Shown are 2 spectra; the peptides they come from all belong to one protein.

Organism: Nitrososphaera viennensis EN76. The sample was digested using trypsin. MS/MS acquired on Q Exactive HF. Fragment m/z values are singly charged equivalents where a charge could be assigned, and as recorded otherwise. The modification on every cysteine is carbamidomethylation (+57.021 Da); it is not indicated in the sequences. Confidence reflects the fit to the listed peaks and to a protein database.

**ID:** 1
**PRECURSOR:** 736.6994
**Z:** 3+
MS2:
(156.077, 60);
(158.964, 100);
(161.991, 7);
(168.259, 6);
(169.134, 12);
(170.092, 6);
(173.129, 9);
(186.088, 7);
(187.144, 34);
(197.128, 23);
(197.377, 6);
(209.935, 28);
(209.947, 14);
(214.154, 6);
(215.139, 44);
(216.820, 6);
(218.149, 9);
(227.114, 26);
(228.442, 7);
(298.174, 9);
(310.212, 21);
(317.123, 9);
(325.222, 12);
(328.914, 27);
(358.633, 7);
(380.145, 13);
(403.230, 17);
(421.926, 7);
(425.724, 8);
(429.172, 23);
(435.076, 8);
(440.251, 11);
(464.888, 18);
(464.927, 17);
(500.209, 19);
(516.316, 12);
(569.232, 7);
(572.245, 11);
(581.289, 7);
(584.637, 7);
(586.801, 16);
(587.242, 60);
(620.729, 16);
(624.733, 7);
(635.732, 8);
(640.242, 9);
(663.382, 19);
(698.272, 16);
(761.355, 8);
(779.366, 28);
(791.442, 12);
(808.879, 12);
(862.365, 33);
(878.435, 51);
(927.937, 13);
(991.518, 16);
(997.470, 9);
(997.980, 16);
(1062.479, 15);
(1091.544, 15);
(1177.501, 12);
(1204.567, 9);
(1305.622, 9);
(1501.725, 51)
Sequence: LTLTYDPVKDSLFQSASDAH
Assignment confidence: firm, 99%
Peaks accounted for:
* 156.08 = y1 +H
* 227.11 = y2 +A
* 429.17 = y4 +SD
* 500.21 = y5 +A
* 587.24 = y6 +S
* 862.37 = y8 +FQ
* 1062.48 = y10 +SL
* 1177.50 = y11 +D
* 1305.62 = y12 +K
* 1501.73 = y14 +PV
* 808.88 = y15²⁺ +D
* 997.47 = y18²⁺ +LTY
* 215.14 = b2 +LT
* 569.23 = y6-H2O
* 698.27 = y7-NH3
* 197.13 = b2-H2O
* 310.21 = b3-H2O
* 187.14 = a2
* 325.22 = internal PVK
* 380.15 = internal TYD
* 440.25 = internal DPVK
* 997.98 = y18²⁺ iso1

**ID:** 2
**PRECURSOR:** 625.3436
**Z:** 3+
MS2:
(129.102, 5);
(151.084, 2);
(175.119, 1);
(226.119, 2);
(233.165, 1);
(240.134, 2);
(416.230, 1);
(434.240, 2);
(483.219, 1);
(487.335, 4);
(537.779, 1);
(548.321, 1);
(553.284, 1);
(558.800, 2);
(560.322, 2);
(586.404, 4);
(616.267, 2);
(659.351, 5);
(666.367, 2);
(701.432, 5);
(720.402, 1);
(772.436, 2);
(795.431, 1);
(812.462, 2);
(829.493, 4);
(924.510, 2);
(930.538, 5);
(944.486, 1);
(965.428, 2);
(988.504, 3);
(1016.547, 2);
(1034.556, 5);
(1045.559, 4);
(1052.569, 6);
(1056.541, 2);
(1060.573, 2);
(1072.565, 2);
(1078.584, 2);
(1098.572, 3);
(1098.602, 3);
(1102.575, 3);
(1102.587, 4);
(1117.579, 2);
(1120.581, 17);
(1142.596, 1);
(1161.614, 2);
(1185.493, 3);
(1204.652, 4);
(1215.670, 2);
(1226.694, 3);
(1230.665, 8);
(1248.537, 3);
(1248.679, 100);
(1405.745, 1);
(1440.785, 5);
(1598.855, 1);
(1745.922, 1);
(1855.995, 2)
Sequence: KFASPQLGN[Deamidated]TQDVALRK
Assignment confidence: firm, 99%
Peaks accounted for:
* 487.34 = y4
* 586.40 = y5 +V
* 701.43 = y6 +D
* 829.49 = y7 +Q
* 930.54 = y8 +T
* 1045.56 = y9 +N[Deamidated]
* 1102.59 = y10 +G
* 1215.67 = y11 +L
* 1440.79 = y13 +PQ
* 1598.86 = y15 +AS
* 1745.92 = y16 +F
* 434.24 = b4
* 659.35 = b6 +PQ
* 772.44 = b7 +L
* 944.49 = b9 +GN[Deamidated]
* 129.10 = y1-H2O
* 812.46 = y7-NH3
* 416.23 = b4-H2O

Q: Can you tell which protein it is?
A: ABC uptake transporter, substrate-binding protein (NVIE_024150, A0A060HND3).

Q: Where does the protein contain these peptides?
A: KFASPQLGNTQDVALRK (159-175), LTLTYDPVKDSLFQSASDAH (312-331).

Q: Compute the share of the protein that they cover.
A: Out of 364 residues, 37; that is 10%.